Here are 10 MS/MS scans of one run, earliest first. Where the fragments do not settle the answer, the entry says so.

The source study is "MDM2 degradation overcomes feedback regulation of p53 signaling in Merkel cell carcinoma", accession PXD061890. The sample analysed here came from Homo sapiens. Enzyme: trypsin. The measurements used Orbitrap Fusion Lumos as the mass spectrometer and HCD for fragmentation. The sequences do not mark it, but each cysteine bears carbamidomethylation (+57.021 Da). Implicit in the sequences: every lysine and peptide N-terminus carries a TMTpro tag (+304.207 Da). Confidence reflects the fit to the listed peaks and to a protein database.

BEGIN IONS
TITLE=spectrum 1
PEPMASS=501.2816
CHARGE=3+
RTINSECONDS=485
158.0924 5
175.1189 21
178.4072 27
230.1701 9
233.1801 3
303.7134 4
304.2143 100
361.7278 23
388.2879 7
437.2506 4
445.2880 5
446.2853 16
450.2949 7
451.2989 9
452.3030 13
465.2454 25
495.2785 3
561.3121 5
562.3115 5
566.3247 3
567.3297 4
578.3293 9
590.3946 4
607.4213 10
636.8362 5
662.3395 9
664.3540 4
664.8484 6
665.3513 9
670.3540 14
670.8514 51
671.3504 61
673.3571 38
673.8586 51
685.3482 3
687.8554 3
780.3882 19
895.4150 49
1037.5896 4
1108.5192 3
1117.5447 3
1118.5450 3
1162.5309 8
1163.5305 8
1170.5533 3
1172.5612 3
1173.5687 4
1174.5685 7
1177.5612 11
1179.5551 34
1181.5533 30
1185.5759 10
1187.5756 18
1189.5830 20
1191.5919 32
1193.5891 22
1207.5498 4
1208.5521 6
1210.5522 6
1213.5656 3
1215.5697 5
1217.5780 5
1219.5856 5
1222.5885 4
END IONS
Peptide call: CLSDDKR (confident)
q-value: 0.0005 | Protein: Cofilin-2 (CFL2, Q9Y281) | Residues: 39-45 | Species: Homo sapiens | Precursor neutral mass: 1500.823 Da
Peak identities: 175.1189 y1, 607.4213 y2, 304.2143 y2++, 361.7278 y3++, 1037.5896 y6, 465.2454 b1, 578.3293 b2, 780.3882 b4, 895.4150 b5, 158.0924 y1-NH3, 590.3946 y2-NH3, 437.2506 a1, 495.2785 p-H2O+++

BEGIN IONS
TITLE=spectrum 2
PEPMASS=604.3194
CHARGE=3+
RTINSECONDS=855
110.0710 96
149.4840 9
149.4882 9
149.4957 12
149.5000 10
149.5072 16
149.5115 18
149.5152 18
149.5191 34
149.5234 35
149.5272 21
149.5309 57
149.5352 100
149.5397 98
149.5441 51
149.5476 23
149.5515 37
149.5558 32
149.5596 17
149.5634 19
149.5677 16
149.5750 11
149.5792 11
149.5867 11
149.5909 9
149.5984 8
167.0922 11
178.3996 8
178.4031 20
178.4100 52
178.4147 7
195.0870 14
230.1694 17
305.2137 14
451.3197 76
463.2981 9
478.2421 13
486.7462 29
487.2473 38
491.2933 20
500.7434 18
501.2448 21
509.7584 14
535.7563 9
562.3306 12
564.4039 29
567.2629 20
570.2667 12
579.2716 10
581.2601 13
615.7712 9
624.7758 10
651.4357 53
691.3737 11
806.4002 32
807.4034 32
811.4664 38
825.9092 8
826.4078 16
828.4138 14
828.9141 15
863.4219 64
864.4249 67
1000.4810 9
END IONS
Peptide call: WAEDGHCSIK (confident)
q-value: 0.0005 | Protein: ERO1-like protein beta (ERO1B, Q86YB8) | Residues: 84-93 | Species: Homo sapiens | Precursor neutral mass: 1809.936 Da
Peak identities: 451.3197 y1, 564.4039 y2, 651.4357 y3, 811.4664 y4, 491.2933 b1, 562.3306 b2, 691.3737 b3, 806.4002 b4, 863.4219 b5, 1000.4810 b6, 500.7434 b6++, 463.2981 a1, 110.0710 imm. H, 305.2137 cleaved tag, 501.2448 b6++ isotope, 807.4034 b4 isotope, 864.4249 b5 isotope

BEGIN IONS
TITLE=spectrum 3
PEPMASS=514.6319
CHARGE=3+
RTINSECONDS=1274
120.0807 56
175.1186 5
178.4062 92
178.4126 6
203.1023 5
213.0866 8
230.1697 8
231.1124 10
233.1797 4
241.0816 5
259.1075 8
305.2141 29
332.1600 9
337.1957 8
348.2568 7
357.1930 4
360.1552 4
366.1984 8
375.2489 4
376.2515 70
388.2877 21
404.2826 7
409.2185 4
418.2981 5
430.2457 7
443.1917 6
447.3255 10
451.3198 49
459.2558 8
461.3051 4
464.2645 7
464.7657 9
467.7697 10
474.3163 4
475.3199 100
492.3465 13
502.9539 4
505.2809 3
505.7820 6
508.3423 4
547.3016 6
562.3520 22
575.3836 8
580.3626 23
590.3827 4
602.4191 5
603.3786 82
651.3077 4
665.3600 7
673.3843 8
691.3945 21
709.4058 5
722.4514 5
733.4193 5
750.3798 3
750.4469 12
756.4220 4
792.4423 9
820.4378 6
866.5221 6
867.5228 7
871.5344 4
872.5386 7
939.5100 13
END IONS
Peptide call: no reliable match
Precursor neutral mass: 1540.874 Da

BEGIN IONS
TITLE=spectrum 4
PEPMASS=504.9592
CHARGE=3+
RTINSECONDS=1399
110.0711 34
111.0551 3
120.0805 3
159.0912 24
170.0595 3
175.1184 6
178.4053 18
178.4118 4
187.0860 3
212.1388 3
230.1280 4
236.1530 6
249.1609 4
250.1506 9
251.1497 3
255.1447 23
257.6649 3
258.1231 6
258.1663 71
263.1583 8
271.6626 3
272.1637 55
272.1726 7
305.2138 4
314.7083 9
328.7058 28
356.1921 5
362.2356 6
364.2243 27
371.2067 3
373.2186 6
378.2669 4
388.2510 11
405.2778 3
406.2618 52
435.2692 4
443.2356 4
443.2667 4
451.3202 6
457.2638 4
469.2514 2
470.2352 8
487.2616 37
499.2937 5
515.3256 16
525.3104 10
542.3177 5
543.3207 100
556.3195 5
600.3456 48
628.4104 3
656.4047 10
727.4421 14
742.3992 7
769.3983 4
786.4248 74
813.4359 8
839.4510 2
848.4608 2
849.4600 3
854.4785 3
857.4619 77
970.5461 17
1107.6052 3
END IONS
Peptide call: THLAWINTPR (confident)
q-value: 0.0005 | Precursor neutral mass: 1511.856 Da
Peak identities: 175.1184 y1, 272.1726 y2, 373.2186 y3, 487.2616 y4, 600.3456 y5, 786.4248 y6, 857.4619 y7, 970.5461 y8, 1107.6052 y9, 406.2618 b1, 543.3207 b2, 272.1637 b2++, 656.4047 b3, 328.7058 b3++, 727.4421 b4, 364.2243 b4++, 457.2638 b5++, 255.1447 y2-NH3, 356.1921 y3-NH3, 469.2514 y4-H2O, 470.2352 y4-NH3, 769.3983 y6-NH3, 839.4510 y7-H2O, 525.3104 b2-H2O, 263.1583 b2-H2O++, 378.2669 a1, 515.3256 a2, 628.4104 a3, 230.1280 int. AW-CO, 251.1497 int. HL, 258.1231 int. AW, 371.2067 int. LAW, 110.0711 imm. H, 159.0912 imm. W, 305.2138 cleaved tag

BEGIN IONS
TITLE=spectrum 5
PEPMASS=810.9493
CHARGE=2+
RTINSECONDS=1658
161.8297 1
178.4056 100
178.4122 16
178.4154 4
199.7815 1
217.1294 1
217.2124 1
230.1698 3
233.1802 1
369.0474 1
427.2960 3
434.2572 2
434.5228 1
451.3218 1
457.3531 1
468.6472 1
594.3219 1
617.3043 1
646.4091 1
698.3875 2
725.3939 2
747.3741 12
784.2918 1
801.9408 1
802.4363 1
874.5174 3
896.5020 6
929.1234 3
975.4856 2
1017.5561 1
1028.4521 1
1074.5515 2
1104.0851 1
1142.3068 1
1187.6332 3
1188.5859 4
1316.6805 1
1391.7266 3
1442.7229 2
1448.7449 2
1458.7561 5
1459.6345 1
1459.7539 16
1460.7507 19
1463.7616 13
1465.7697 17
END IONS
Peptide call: ELVLDNCK plus a sodium ion in place of a proton (+21.982 Da), site not determined (tentative)
Precursor neutral mass: 1619.884 Da
Peak identities: 451.3218 y1, 725.3939 y3, 975.4856 y5, 1074.5515 y6, 1187.6332 y7, 594.3219 y7++, 434.2572 b1, 646.4091 b3, 896.5020 b5, 801.9408 p-H2O++, 802.4363 p-NH3++

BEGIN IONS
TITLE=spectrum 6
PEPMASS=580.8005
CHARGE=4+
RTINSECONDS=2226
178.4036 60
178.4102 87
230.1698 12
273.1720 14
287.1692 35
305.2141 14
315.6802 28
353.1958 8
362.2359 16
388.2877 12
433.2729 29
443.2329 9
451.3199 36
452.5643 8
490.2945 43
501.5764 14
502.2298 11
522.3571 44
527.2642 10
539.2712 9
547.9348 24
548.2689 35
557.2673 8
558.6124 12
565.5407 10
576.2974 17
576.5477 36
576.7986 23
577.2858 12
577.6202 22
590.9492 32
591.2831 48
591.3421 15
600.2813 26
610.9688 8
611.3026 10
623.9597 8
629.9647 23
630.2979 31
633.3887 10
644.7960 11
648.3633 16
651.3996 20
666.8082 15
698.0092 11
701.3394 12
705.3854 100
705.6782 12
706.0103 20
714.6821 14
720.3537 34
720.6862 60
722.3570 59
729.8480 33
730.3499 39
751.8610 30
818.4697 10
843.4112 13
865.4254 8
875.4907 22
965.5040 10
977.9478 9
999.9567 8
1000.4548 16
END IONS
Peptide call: GAGTGGLGLTVEGPCEAK + a calcium ion in place of two protons (+37.947 Da) (site open) (fairly confident)
Precursor neutral mass: 2319.173 Da
Peak identities: 451.3199 y1, 522.3571 y2, 651.3996 y3, 965.5040 y6, 666.8082 y9++, 751.8610 y11++, 865.4254 y14++, 362.2359 b1, 433.2729 b2, 490.2945 b3, 591.3421 b4, 648.3633 b5, 705.3854 b6, 818.4697 b7, 875.4907 b8, 633.3887 y3-H2O, 576.2974 p-H2O++++, 576.5477 p-NH3++++, 305.2141 cleaved tag, 576.7986 p-NH3++++ isotope

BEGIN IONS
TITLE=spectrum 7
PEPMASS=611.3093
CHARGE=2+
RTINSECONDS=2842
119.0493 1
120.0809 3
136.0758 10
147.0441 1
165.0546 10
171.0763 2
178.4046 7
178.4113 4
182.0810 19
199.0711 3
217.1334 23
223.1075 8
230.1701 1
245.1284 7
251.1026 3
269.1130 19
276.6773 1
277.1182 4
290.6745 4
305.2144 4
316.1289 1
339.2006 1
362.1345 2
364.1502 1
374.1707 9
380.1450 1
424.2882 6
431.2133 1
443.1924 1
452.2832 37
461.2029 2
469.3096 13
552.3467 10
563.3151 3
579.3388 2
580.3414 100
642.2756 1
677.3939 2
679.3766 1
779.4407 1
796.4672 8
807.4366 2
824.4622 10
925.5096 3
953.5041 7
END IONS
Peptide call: FQPFESY (confident)
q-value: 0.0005 | Protein: A-kinase anchor protein 8 (AKAP8, O43823) | Residues: 128-134 | Species: Homo sapiens | Precursor neutral mass: 1220.604 Da
Peak identities: 182.0810 y1, 269.1130 y2, 642.2756 y5, 452.2832 b1, 580.3414 b2, 677.3939 b3, 824.4622 b4, 953.5041 b5, 251.1026 y2-H2O, 380.1450 y3-H2O, 563.3151 b2-NH3, 807.4366 b4-NH3, 424.2882 a1, 552.3467 a2, 796.4672 a4, 925.5096 a5, 217.1334 int. PF-CO, 245.1284 int. PF, 277.1182 int. FE, 364.1502 int. FES, 374.1707 int. PFE, 461.2029 int. PFES, 120.0809 imm. F, 136.0758 imm. Y, 305.2144 cleaved tag

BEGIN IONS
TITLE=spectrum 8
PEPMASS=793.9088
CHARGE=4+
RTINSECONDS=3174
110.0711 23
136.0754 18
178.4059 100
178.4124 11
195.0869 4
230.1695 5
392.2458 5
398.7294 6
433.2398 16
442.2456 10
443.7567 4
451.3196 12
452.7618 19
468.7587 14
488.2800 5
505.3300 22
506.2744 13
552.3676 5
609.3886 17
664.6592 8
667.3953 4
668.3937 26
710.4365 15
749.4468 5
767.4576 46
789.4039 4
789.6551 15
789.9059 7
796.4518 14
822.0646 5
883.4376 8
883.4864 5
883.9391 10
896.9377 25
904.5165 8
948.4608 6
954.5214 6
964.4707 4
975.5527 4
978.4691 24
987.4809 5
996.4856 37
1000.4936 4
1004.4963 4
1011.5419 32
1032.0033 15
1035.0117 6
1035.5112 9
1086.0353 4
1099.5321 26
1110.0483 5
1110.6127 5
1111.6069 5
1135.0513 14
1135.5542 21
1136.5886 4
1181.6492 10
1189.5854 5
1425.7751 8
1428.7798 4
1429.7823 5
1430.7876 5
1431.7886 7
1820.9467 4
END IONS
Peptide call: SLYQSAGVAPESFEYIEAHGTGTK plus a sodium ion in place of a proton (+21.982 Da), site not determined (fairly confident)
Protein: Fatty acid synthase (FASN, P49327) | Residues: 275-298 | Species: Homo sapiens | Precursor neutral mass: 3171.606 Da
Peak identities: 451.3196 y1, 552.3676 y2, 609.3886 y3, 710.4365 y4, 767.4576 y5, 904.5165 y6, 452.7618 y6++, 975.5527 y7, 488.2800 y7++, 996.4856 y15++, 664.6592 y15+++, 1032.0033 y16++, 1110.0483 y18++, 392.2458 b1, 505.3300 b2, 668.3937 b3, 796.4518 b4, 883.4864 b5, 954.5214 b6, 1011.5419 b7, 1110.6127 b8, 1181.6492 b9, 749.4468 y5-H2O, 443.7567 y6-H2O++, 987.4809 y15-H2O++, 789.4039 p-H2O++++, 789.6551 p-NH3++++, 195.0869 int. HG, 110.0711 imm. H, 136.0754 imm. Y, 789.9059 p-NH3++++ isotope, 1111.6069 b8 isotope

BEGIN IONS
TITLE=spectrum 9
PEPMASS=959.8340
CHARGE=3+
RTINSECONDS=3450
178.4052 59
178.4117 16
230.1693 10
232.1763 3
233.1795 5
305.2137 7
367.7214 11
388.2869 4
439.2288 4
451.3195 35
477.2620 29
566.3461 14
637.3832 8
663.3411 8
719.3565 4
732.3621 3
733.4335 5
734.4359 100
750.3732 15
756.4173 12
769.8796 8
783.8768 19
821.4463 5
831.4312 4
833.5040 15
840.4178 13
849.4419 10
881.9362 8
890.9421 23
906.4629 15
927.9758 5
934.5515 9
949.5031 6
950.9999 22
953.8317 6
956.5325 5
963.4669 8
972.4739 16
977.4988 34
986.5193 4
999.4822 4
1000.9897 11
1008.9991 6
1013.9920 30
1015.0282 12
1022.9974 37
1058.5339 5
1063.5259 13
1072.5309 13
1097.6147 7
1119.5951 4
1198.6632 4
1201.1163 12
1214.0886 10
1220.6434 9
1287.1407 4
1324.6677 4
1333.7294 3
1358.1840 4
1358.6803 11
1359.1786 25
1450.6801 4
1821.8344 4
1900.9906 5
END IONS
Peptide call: GDWSVGAPGGVQEITYTVPADK with a sodium ion in place of a proton (+21.982 Da); the site is not settled (fairly confident)
Protein: Far upstream element-binding protein 3 (FUBP3, Q96I24) | Residues: 344-365 | Species: Homo sapiens | Precursor neutral mass: 2876.480 Da
Peak identities: 451.3195 y1, 566.3461 y2, 637.3832 y3, 734.4359 y4, 367.7214 y4++, 833.5040 y5, 934.5515 y6, 1097.6147 y7, 1198.6632 y8, 1900.9906 y15, 950.9999 y15++, 986.5193 y16++, 1015.0282 y17++, 1201.1163 y20++, 477.2620 b2, 663.3411 b3, 750.3732 b4, 849.4419 b5, 906.4629 b6, 977.4988 b7, 732.3621 b4-H2O, 831.4312 b5-H2O, 821.4463 a5, 949.5031 a7, 953.8317 p-H2O+++, 439.2288 int. PGGVQ, 305.2137 cleaved tag

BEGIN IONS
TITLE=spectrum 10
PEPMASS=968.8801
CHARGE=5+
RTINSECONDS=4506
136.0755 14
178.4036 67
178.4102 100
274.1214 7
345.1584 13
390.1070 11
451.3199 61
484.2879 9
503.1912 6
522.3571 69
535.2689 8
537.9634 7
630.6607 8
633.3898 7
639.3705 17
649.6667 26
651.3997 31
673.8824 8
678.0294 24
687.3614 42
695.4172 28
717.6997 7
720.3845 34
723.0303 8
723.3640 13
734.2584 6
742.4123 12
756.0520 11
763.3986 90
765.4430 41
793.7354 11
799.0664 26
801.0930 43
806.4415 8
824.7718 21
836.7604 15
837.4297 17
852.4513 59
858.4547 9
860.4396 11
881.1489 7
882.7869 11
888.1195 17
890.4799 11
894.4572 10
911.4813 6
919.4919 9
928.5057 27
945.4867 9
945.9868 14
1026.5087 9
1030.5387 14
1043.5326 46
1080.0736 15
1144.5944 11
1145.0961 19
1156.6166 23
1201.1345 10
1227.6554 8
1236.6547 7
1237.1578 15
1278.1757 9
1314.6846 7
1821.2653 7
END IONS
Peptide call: DDKPVNCH(ox)QYDGLVELATICALCNDSALDYNEAK (tentative)
Precursor neutral mass: 4839.364 Da
Peak identities: 451.3199 y1, 522.3571 y2, 651.3997 y3, 765.4430 y4, 928.5057 y5, 1043.5326 y6, 1156.6166 y7, 1227.6554 y8, 1314.6846 y9, 535.2689 b2, 484.2879 b3++, 639.3705 b6++, 723.0303 b13+++, 756.0520 b14+++, 799.0664 b15+++, 836.7604 b16+++, 860.4396 b17+++, 633.3898 y3-H2O, 911.4813 y5-NH3, 1026.5087 y6-NH3, 345.1584 int. ICA, 390.1070 int. CND, 503.1912 int. LCND, 136.0755 imm. Y, 723.3640 b13+++ isotope